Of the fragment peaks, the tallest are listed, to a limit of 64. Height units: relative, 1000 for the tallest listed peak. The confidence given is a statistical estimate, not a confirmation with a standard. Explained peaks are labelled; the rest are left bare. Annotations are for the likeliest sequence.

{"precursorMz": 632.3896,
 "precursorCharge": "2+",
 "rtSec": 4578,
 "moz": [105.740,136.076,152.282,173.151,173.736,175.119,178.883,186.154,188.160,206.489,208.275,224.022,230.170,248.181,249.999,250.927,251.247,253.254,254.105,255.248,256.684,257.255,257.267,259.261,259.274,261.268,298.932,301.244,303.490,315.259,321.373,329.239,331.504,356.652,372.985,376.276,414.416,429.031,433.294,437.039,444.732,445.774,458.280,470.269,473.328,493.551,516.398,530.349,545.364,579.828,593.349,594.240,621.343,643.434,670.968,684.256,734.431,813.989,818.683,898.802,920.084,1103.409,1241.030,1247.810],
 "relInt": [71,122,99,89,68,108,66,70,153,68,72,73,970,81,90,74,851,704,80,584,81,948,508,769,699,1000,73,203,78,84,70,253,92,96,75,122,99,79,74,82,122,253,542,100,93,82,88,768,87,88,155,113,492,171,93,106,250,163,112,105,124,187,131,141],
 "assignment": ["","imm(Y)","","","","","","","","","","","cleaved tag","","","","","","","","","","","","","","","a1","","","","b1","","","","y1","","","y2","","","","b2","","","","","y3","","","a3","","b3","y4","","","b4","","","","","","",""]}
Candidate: (tmt)-VEYLPGK(tmt) (firm, 99%)
Elemental formula: C54[13C]8H100N10[15N]2O15 | Calculated mass: 1262.7640 Da | Matched intensity: 28% | Cleavages seen: 6 of 6 | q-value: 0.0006 | Observed mass: 1262.765 Da

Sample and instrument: The sample was taken from Mytilus galloprovincialis. Conditions of this sample: material: oocytes; multiplexed conditions: seawater control, DMSO 1.5 M, ethylene glycol 1.5 M, each cryoprotectant with flash freezing or monitored slow freezing; fraction: 8. Digestion was done with trypsin. The data come from LTQ Orbitrap Elite.